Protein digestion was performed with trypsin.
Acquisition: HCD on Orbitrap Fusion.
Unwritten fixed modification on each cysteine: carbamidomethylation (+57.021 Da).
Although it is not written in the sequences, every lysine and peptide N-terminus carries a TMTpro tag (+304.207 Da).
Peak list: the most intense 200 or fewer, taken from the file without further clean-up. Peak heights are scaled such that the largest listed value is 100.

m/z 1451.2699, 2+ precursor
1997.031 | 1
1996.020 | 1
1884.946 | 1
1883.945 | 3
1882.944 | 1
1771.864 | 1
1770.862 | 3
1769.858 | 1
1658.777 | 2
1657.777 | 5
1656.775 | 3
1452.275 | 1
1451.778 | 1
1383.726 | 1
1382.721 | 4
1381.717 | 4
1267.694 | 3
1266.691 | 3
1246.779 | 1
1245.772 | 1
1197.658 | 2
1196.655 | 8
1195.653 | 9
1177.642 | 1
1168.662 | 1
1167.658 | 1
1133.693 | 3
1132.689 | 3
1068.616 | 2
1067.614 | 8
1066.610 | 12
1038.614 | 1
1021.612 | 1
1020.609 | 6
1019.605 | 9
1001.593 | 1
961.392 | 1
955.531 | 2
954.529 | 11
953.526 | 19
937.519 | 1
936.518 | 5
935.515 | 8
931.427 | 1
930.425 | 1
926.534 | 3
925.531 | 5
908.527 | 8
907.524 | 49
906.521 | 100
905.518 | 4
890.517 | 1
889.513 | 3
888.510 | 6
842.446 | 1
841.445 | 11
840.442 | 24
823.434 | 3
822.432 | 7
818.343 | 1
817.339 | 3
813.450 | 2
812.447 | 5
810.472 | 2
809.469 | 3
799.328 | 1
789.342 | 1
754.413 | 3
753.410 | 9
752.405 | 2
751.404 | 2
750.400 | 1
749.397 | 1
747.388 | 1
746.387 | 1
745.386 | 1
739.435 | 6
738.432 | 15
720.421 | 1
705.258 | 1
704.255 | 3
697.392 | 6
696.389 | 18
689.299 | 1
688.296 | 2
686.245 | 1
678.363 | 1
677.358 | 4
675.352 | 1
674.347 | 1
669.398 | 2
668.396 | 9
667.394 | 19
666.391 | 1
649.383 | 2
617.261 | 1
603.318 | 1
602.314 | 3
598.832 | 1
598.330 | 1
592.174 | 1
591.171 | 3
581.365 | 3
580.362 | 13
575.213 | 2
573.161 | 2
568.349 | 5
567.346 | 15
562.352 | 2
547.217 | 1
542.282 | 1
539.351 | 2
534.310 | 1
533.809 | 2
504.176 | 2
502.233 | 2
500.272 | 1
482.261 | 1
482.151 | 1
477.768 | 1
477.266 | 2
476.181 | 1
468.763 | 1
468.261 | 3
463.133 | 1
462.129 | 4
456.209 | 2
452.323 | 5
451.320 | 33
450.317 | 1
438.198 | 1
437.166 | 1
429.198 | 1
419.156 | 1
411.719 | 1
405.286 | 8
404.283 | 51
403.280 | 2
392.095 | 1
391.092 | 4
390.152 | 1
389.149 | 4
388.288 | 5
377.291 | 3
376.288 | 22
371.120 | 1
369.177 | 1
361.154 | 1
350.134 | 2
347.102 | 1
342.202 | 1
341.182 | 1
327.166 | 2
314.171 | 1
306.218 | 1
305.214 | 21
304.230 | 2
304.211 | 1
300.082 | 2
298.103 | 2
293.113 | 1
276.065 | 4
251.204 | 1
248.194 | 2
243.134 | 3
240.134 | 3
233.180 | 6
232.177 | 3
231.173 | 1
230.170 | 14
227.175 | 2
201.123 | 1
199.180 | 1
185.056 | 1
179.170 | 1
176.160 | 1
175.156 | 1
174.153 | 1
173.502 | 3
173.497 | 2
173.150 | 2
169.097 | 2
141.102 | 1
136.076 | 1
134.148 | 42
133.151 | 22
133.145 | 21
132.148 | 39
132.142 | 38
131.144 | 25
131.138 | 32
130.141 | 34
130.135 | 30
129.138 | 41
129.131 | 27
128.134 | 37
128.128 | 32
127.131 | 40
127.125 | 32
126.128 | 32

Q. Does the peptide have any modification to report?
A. No, none.

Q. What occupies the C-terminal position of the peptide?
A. The residue is lysine (K).

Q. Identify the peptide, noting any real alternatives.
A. VYEGSILEADCDILIPAASEK
Confidence: secure, 99%
Alternative assignments: none

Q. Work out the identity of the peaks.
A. tag reporter (126.13) | tag reporter (127.13) | tag reporter (127.13) | tag reporter (128.13) | tag reporter (128.13) | tag reporter (129.13) | tag reporter (129.14) | tag reporter (130.14) | tag reporter (130.14) | tag reporter (131.14) | tag reporter (131.14) | tag reporter (132.14) | tag reporter (132.15) | tag reporter (133.15) | tag reporter (133.15) | tag reporter (134.15) | Imm-Y (136.08) | PA-28 internal (141.10) | PA internal (169.10) | IL-28 internal (199.18) | SI internal (201.12) | IL internal (227.18) | PAA internal (240.13) | LE internal (243.13) | DC internal (276.07) | YE internal (293.11) | whole tag (305.21) | whole tag M+1 (306.22) | LEA internal (314.17) | PAAS internal (327.17) | DIL internal (342.20) | ADC internal (347.10) | YEG internal (350.13) | a1 (376.29) | a1 M+1 (377.29) | CDI internal (389.15) | CDI internal M+1 (390.15) | DCD internal (391.09) | DCD internal M+1 (392.10) | b1 (404.28) | b1 M+1 (405.29) | LEAD internal (429.20) | YEGS internal (437.17) | y1 (451.32) | y1 M+1 (452.32) | PAASE internal (456.21) | ADCD internal (462.13) | ADCD internal M+1 (463.13) | CDIL internal (502.23) | DCDI internal (504.18) | a2 (539.35) | y2-18 (562.35) | b2 (567.35) | b2 M+1 (568.35) | y2 (580.36) | y2 M+1 (581.37) | y3-18 (649.38) | y3 (667.39) | y3 M+1 (668.40) | y3 M+2 (669.40) | b3 (696.39) | b3 M+1 (697.39) | y4-18 (720.42) | y4 (738.43) | y4 M+1 (739.44) | y11-17(2+) (752.41) | b4 (753.41) | b4 M+1 (754.41) | y5 (809.47) | y5 M+1 (810.47) | a5 (812.45) | a5 M+1 (813.45) | b5-18 (822.43) | b5-18 M+1 (823.43) | b5 (840.44) | b5 M+1 (841.45) | b5 M+2 (842.45) | y6-18 (888.51) | y6-18 M+1 (889.51) | y6-18 M+2 (890.52) | y6 (906.52) | y6 M+1 (907.52) | y6 M+2 (908.53) | a6 (925.53) | a6 M+1 (926.53) | b6-18 (935.52) | b6-18 M+1 (936.52) | b6-18 M+2 (937.52) | b6 (953.53) | b6 M+1 (954.53) | b6 M+2 (955.53) | y7-18 (1001.59) | y7 (1019.61) | y7 M+1 (1020.61) | y7 M+2 (1021.61) | a7 (1038.61) | b7 (1066.61) | b7 M+1 (1067.61) | b7 M+2 (1068.62) | y8 (1132.69) | y8 M+1 (1133.69) | a8 (1167.66) | a8 M+1 (1168.66) | b8-18 (1177.64) | b8 (1195.65) | b8 M+1 (1196.66) | b8 M+2 (1197.66) | y9 (1245.77) | y9 M+1 (1246.78) | b9 (1266.69) | b9 M+1 (1267.69) | b10 (1381.72) | b10 M+1 (1382.72) | b10 M+2 (1383.73) | b12 (1656.78) | b12 M+1 (1657.78) | b12 M+2 (1658.78) | b13 (1769.86) | b14 (1882.94) | b15 (1996.02) | b15 M+1 (1997.03)

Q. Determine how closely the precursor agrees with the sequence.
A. Theoretical m/z 1451.2742; mass error -3.0 ppm.

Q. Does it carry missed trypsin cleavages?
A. No.